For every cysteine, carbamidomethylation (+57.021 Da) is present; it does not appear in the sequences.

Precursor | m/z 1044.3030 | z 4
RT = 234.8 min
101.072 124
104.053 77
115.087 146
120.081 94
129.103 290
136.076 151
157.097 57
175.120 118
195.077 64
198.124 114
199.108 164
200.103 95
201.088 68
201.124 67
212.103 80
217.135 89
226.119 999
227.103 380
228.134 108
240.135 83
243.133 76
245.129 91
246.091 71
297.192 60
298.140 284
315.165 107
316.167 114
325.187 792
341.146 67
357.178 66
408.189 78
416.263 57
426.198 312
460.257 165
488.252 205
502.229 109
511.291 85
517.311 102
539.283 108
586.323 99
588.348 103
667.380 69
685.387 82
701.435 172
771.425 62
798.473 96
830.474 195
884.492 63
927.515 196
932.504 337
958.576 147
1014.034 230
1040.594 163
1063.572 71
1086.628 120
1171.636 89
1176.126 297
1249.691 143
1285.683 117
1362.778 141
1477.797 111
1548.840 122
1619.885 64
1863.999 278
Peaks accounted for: y1 175.12 | y3 416.26 | y4 517.31 | y5 588.35 | y6 701.44 | y7 830.47 | y8 958.58 | y9 1086.63 | y10 1249.69 | y11 1362.78 | y12 1477.80 | y13 1548.84 | y14 1619.89 | y16 1864.00 | y16++ 932.50 | y17++ 1014.03 | y18++ 1063.57 | y20++ 1176.13 | b2 157.10 | b3 228.13 | b4 357.18 | b6 586.32 | b7 685.39 | b8 798.47 | b9 927.52 | b10 1040.59 | b11 1171.64 | b12 1285.68 | b7-H2O 667.38 | a2 129.10 | int PQ-CO 198.12 | int PE-CO 199.11 | int AQ 200.10 | int AE 201.09 | int TV 201.12 | int NP 212.10 | int PF-CO 217.14 | int PQ 226.12 | int PE 227.10 | int LE 243.13 | int PF 245.13 | int MN 246.09 | int PEA 298.14 | int PFA 316.17 | int PQV 325.19 | int NPE 341.15 | int PEAQ 426.20 | int PQVY 488.25 | int PFAAD 502.23 | int PEAQL 539.28 | Q immonium 101.07 | M immonium 104.05 | F immonium 120.08 | Y immonium 136.08
Ranked matches: {"GVAEKTVLELMNPEAQLPQVYPFAADLYQKELATLQR": 0.99}
Formula: C189H301N47O57S
Calculated monoisotopic mass: 4173.1820 Da
Precursor mass error: +0.2 ppm
Share of listed intensity explained: 91%
Source protein: Ras GTPase-activating-like protein IQGAP1 (IQGAP1, P46940)
Organism: Homo sapiens

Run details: The biological material was derived from Homo sapiens. Protein cleavage by trypsin. The peptide ions were fragmented by HCD.